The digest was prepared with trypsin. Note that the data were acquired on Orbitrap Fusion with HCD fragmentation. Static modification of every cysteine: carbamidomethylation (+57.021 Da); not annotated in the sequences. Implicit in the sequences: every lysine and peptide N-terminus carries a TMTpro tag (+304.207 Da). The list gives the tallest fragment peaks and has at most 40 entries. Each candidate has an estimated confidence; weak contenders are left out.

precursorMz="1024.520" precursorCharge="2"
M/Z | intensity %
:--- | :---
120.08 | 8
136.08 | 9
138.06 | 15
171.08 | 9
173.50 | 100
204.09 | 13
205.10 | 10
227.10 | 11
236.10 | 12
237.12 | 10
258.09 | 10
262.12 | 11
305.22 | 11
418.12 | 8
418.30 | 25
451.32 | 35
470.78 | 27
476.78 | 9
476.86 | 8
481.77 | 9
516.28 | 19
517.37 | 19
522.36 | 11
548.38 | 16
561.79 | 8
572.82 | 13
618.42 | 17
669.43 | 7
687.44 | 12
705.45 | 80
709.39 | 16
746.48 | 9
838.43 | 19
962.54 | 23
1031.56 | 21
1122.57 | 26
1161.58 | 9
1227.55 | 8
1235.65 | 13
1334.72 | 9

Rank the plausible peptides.
LVTSPCCIVTSTYGW
Posterior probability: 90%

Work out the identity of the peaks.
imm. Y = 136.08; y1 = 205.10; y2 = 262.12; cleaved tag = 305.22; int(PCC) = 418.12; b1 = 418.30; b2 = 517.37; b3 = 618.42; b4-H2O = 687.44; b4 = 705.45; b6 = 962.54; b7 = 1122.57; b8 = 1235.65; b9 = 1334.72

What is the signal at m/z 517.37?
m/z 517.37 corresponds to b2, i.e. the first 2 residues (LV), charge 1+.

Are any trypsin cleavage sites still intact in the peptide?
No.

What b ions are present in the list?
b1, b2, b3, b4, b6, b7, b8 and b9.